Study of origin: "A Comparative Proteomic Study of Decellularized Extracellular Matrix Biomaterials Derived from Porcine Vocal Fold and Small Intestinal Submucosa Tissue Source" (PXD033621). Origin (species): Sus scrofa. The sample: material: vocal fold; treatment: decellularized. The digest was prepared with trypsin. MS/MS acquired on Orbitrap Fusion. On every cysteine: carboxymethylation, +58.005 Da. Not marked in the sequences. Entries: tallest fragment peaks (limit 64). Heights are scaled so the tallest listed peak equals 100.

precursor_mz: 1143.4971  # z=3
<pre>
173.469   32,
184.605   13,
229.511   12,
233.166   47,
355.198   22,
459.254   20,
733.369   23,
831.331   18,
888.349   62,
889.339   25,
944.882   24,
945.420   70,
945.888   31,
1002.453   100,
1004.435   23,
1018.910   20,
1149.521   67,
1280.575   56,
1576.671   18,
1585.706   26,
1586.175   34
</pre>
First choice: LFPDGLDQTDMHGDSEYNIMFGPDICGPGTK (0.60)
Observed mass: 3427.469 Da
Explained peaks: y10 1002.45, y9 945.42, y11 1149.52, y12 1280.58, a2 233.17, y7 733.37, y5 459.25